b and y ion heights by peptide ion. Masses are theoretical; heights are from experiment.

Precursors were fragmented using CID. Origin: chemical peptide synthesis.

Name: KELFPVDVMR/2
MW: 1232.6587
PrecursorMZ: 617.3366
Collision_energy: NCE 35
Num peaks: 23
175.119 1 y(1)
258.145 9 b(2)
306.159 1 y(2)
308.179 1 b(5)++
310.165 1 y(5)++
358.692 3 y(6)++
371.229 6 b(3)
405.228 25 y(3)
415.226 1 b(7)++
432.226 2 y(7)++
518.297 24 b(4)
520.255 5 y(4)
530.281 1 b(9)++
553.289 3 y(9)++
619.323 1 y(5)
714.419 2 b(6)
716.376 100 y(6)
829.445 15 b(7)
863.444 34 y(7)
928.514 1 b(8)
976.528 38 y(8)
1059.554 3 b(9)
1105.571 31 y(9)

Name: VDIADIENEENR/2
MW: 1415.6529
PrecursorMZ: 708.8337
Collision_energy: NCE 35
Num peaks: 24
215.103 1 b(2)
289.162 8 y(2)
328.187 13 b(3)
399.224 11 b(4)
418.204 17 y(3)
452.212 1 y(7)++
514.251 23 b(5)
545.244 2 y(9)++
547.247 17 y(4)
601.786 31 y(10)++
627.335 43 b(6)
659.299 2 y(11)++
661.290 50 y(5)
756.377 28 b(7)
790.333 100 y(6)
870.420 9 b(8)
903.417 35 y(7)
999.463 15 b(9)
1018.444 68 y(8)
1089.481 48 y(9)
1128.505 10 b(10)
1202.565 5 y(10)
1242.548 7 b(11)
1317.592 1 y(11)

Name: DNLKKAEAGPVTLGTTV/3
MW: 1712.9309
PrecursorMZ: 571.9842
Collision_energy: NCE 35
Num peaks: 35
219.134 7 y(2)
230.077 1 b(2)
236.132 1 b(4)++
300.179 1 b(5)++
320.182 1 y(3)
335.698 1 b(6)++
343.161 1 b(3)
377.203 3 y(4)
400.219 1 b(7)++
464.248 4 b(9)++
471.256 1 b(4)
490.287 7 y(5)
512.775 17 b(10)++
562.309 34 b(11)++
591.335 4 y(6)
599.351 1 b(5)
612.833 8 b(12)++
622.348 1 y(13)++
669.375 20 b(13)++
670.388 5 b(6)
686.396 2 y(14)++
690.403 1 y(7)
697.886 9 b(14)++
742.938 1 y(15)++
748.409 61 b(15)++
787.456 1 y(8)
798.933 97 b(16)++
799.431 100 b(7)
844.477 1 y(9)
870.468 1 b(8)
915.515 1 y(10)
927.489 2 b(9)
1024.542 1 b(10)
1044.557 1 y(11)
1123.611 1 b(11)

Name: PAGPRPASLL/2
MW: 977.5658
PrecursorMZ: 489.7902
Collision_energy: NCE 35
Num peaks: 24
169.097 8 b(2)
226.119 3 b(3)
240.140 1 b(5)++
245.186 7 y(2)
323.171 1 b(4)
324.185 8 b(7)++
328.708 1 y(6)++
332.218 1 y(3)
367.701 11 b(8)++
377.235 1 y(7)++
403.255 2 y(4)
405.745 2 y(8)++
424.243 100 b(9)++
441.264 2 y(9)++
479.272 11 b(5)
500.308 4 y(5)
576.325 1 b(6)
647.362 6 b(7)
656.409 1 y(6)
734.394 22 b(8)
753.462 5 y(7)
810.483 26 y(8)
847.478 34 b(9)
881.520 8 y(9)

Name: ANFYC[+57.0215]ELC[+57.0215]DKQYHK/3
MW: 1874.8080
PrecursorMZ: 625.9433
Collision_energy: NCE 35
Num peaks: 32
186.087 3 b(2)
224.121 1 y(3)++
284.172 1 y(2)
288.150 3 y(4)++
333.156 5 b(3)
352.198 2 y(5)++
447.235 1 y(3)
489.727 4 y(7)++
496.219 2 b(4)
546.269 5 y(8)++
575.294 1 y(4)
651.268 1 b(10)++
656.250 1 b(5)
690.805 62 y(10)++
703.389 1 y(5)
715.297 1 b(11)++
772.337 63 y(11)++
785.292 1 b(6)
796.829 1 b(12)++
818.416 1 y(6)
845.871 100 y(12)++
865.359 3 b(13)++
898.376 1 b(7)
902.893 4 y(13)++
978.446 1 y(7)
1058.407 1 b(8)
1091.530 1 y(8)
1173.434 1 b(9)
1220.573 1 y(9)
1301.529 1 b(10)
1429.588 1 b(11)
1592.651 1 b(12)

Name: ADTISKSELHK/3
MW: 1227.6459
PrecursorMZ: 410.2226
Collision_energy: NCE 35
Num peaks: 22
147.113 2 y(1)
187.071 22 b(2)
199.132 1 y(3)++
284.172 1 y(2)
288.119 6 b(3)
307.169 2 y(5)++
308.669 2 b(6)++
371.216 4 y(6)++
397.256 3 y(3)
401.203 3 b(4)
414.732 6 y(7)++
416.706 1 b(8)++
471.274 21 y(8)++
488.235 1 b(5)
521.798 100 y(9)++
526.298 1 y(4)
541.777 2 b(10)++
579.312 18 y(10)++
613.330 3 y(5)
616.330 1 b(6)
703.362 1 b(7)
828.457 1 y(7)

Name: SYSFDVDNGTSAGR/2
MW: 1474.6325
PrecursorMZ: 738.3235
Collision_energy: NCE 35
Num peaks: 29
232.140 8 y(2)
251.103 7 b(2)
303.178 10 y(3)
338.135 8 b(3)
389.178 1 y(8)++
390.210 24 y(4)
438.712 1 y(9)++
485.203 2 b(4)
491.257 9 y(5)
496.226 2 y(10)++
548.279 27 y(6)
569.760 7 y(11)++
600.230 16 b(5)
613.276 51 y(12)++
662.322 28 y(7)
694.807 2 y(13)++
699.298 21 b(6)
777.349 100 y(8)
814.325 12 b(7)
876.417 35 y(9)
928.368 7 b(8)
985.390 3 b(9)
991.444 52 y(10)
1086.438 9 b(10)
1138.512 23 y(11)
1173.469 4 b(11)
1225.544 28 y(12)
1244.507 7 b(12)
1301.528 2 b(13)

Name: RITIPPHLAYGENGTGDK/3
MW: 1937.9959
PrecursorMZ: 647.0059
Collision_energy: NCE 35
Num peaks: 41
186.124 4 b(3)++
239.119 1 y(5)++
262.140 6 y(2)
270.192 3 b(2)
291.192 20 b(5)++
296.140 3 y(6)++
319.161 3 y(3)
339.719 13 b(6)++
371.240 8 b(3)
389.172 11 y(8)++
408.248 100 b(7)++
420.209 7 y(4)
464.790 80 b(8)++
477.230 11 y(5)
484.324 53 b(4)
500.309 69 b(9)++
506.223 2 y(10)++
581.377 16 b(5)
581.840 48 b(10)++
591.273 15 y(6)
610.351 20 b(11)++
631.294 14 y(12)++
674.872 6 b(12)++
678.430 5 b(6)
720.316 12 y(7)
728.347 21 y(14)++
731.894 3 b(13)++
760.404 3 b(14)++
777.337 34 y(8)
815.489 10 b(7)
835.413 9 y(16)++
839.439 8 b(16)++
896.952 13 b(17)++
928.573 4 b(8)
940.401 52 y(9)
999.610 2 b(9)
1011.438 50 y(10)
1124.522 25 y(11)
1162.673 2 b(10)
1261.581 2 y(12)
1358.634 1 y(13)